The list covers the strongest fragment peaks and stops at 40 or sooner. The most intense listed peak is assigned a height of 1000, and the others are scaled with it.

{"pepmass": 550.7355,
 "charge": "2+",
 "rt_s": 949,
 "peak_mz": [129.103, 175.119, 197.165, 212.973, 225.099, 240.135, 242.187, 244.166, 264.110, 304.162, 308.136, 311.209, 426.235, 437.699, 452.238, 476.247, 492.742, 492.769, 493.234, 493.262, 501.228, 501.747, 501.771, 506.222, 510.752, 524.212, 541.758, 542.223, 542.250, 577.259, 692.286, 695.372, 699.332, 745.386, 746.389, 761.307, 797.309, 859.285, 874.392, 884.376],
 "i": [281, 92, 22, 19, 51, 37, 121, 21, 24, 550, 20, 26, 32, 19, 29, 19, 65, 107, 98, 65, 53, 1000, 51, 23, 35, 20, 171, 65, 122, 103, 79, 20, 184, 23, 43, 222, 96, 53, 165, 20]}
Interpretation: KLS[Phospho]DASDER
Estimated confidence: high, 99%
Alternative assignments: none close
Modifications: phosphorylation on S3
Monoisotopic mass: 1099.4547 Da
Matched intensity: 67%
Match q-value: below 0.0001
Observed mass: 1099.456 Da
Annotation:
y1 175.119
b2 242.187
y2 304.162
b3-H3PO4 311.209
b4-H3PO4 426.235
y8-H3PO4^2+ 437.699
precursor-H3PO4^2+ 501.747
y4 506.222
b4 524.212
precursor-NH3^2+ 542.223
y5 577.259
y6 692.286
b7-H3PO4 699.332
y7-H3PO4 761.307
b7 797.309
y7 859.285
y8-H3PO4 874.392

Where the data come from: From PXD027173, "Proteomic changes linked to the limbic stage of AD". The sample analysed here came from Homo sapiens. Postmortem brain regions affected in the limbic stage of Alzheimer's disease (Braak III-IV) were compared with control brains by global proteomics, acetylation stoichiometry and phosphoproteomics. The regions are total hippocampus, CA1, entorhinal cortex and perirhinal cortex. Only 7 runs are deposited here, all from Alzheimer's disease tissue, mostly phosphoproteome runs. Protein cleavage by trypsin. MS2 spectra: HCD, acquired on Q Exactive HF.